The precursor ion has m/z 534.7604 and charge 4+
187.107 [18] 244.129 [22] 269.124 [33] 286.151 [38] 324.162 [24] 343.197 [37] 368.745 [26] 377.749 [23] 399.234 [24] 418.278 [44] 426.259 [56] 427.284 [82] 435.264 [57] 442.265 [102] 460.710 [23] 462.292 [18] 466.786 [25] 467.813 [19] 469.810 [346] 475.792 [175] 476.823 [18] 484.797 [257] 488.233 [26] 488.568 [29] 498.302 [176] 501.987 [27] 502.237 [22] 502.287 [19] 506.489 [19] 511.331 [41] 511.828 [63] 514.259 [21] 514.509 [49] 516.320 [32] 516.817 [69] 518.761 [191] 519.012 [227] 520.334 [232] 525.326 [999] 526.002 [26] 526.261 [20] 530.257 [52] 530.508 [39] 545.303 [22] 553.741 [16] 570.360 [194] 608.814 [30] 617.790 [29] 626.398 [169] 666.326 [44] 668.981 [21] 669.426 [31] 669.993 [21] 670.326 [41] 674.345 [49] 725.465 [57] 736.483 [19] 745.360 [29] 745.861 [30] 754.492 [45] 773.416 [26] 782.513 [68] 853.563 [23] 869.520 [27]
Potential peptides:
1. GAM(ox)KKDSADADKEVEDRAAL - 90%
Modifications: oxidation on M3; Calculated mass: 2135.0165 Da; Error: -1.9 ppm; Backbone bonds with an ion: 10 of 19; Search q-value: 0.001; Taxon: Chlamydomonas reinhardtii; Precursor neutral mass: 2135.012 Da
What each peak is: b6++ at 324.162; b9++ at 460.710; b14+++ at 488.233; b14+++ M+1 at 488.568; parent-CH4SO++++ at 518.761; parent-CH4SO++++ M+1 at 519.012; parent-H2O++++ at 530.257; parent-NH3++++ at 530.508; y5+ at 545.303; b11++ at 553.741; y11++ at 608.814; b12++ at 617.790; y12++ at 666.326; b19+++ at 668.981; y18+++ at 669.993; y18+++ M+1 at 670.326; y6+ at 674.345; y14++ at 745.360; y14++ M+1 at 745.861; y7+ at 773.416

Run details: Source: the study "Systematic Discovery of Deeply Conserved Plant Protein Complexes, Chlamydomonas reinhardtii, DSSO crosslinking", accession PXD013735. The biological material was derived from Chlamydomonas reinhardtii. Sample conditions: run type: fraction series; strain: UTEX 90; material: whole-cell native extract; treatment: DSSO crosslinking (0.5 mM, 1 hour); extract: size exclusion chromatography fraction of native extract; fraction: SEC fraction 19. Digestion of the proteins employed chymotrypsin. Tandem mass spectra were obtained on Orbitrap Fusion Lumos by means of CID fragmentation.